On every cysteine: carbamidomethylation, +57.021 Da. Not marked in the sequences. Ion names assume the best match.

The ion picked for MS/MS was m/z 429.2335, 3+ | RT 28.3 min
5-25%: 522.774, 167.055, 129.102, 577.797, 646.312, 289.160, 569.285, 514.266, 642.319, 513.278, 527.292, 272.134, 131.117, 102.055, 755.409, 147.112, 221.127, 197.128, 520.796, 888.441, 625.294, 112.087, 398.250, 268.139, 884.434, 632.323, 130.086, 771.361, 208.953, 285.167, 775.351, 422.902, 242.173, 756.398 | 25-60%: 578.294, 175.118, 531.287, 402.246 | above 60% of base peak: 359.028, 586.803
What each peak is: 175.118 y1 +R | 289.160 y2 +N | 402.246 y3 +L | 531.287 y4 +E | 646.312 y5 +D | 775.351 y6 +E | 888.441 y7 +L | 522.774 y8^2+ +R | 586.803 y9^2+ +Q | 398.250 b3 +LQR | 755.409 b6 +LED | 272.134 y2-17 | 513.278 y4-18 | 514.266 y4-17 | 577.797 y9-18^2+ | 578.294 y9-17^2+ | 285.167 internal-QR | 527.292 internal-QRLE | 102.055 imm(E) | 112.087 imm(R-17)
Top candidate: LQRLEDELNR
Confidence: high
Mods: none | Chemical formula: C53H92N18O19 | Error: +0.0 ppm | Organism: Homo sapiens | Observed mass: 1284.679 Da | Order taken from the database: none

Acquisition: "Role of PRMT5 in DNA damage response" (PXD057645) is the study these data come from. Species sampled: Homo sapiens. Recorded for this sample: treatment: untreated. Peptides were produced with trypsin as the protease. Fragmentation was carried out by HCD, with Orbitrap Exploris 240 as the instrument.